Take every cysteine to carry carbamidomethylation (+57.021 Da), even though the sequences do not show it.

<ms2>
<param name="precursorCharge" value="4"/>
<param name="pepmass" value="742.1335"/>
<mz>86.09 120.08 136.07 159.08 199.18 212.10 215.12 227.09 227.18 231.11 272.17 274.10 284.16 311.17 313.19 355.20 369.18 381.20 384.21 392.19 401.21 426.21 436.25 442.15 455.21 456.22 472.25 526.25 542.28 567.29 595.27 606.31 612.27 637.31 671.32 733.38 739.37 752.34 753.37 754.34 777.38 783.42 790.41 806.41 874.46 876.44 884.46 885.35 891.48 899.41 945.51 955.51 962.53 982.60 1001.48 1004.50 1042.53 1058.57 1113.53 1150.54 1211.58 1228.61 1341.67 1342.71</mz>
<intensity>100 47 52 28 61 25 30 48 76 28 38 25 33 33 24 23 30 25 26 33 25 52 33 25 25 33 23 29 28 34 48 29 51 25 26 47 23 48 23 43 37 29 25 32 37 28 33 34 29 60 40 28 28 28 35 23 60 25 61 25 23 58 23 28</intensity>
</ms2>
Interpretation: LLVPVNDADSADISTLLDASATLEEGHAK (0.60)
Precursor neutral mass: 2964.505 Da
Ion assignments: Imm-L/I at 86.09; b2 at 227.18; y11 at 1113.53; a2 at 199.18; y10 at 1042.53; y12 at 1228.61; int PVNDAD at 612.27; y23+++ at 777.38; y8 at 884.46; y7 at 783.42; y9 at 955.51; y13++ at 671.32; y12-NH3 at 1211.58; y13 at 1341.67

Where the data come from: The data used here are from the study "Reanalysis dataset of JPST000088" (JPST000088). The biological source of the sample is Homo sapiens. Digested with trypsin. Mass spectrometer: TripleTOF 5600.